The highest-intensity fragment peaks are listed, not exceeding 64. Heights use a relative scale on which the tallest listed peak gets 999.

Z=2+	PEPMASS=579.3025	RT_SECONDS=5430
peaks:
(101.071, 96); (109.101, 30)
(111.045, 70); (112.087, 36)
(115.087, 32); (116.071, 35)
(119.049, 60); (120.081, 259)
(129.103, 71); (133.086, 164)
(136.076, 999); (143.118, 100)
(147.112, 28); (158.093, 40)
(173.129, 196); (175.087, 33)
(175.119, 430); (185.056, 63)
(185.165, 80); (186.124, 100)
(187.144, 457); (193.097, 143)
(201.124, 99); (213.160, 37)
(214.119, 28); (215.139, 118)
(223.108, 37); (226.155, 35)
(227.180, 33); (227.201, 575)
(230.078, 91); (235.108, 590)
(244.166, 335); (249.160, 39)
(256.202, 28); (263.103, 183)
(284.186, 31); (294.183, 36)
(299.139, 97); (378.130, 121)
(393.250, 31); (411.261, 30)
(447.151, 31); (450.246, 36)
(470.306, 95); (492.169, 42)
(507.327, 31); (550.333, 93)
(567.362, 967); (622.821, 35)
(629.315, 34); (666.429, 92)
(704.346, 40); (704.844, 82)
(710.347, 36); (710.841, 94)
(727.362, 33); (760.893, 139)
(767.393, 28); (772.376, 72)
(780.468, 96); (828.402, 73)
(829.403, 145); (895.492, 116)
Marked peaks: y(1) +R at 175.119; y(4) +PVV at 470.306; y(5) +P at 567.362; y(5)²⁺ at 284.186; y(6) +V at 666.429; y(7) +N at 780.468; y(8) +D at 895.492; b(2) +DF at 263.103; b(3) +D at 378.130; b(4) +N at 492.169; y(1)-NH3 at 158.093; y(5)-NH3 at 550.333; a(2) at 235.108; internal VPP at 294.183; internal VPPV at 393.250; imm. R-NH3 at 112.087; imm. F at 120.081
ID: DFDNVPPVVR
Estimated confidence: 0.99
Modifications: none; Theoretical neutral mass: 1156.5877 Da; Error: +2.4 ppm; Matched intensity: 38%; Organism: Canis lupus

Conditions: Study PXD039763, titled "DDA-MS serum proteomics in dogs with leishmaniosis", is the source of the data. Source species: Canis lupus familiaris. The sample: material: serum; extract: SCX elution 100 mM NH4HCO3. The protease used was trypsin. MS used: Q Exactive.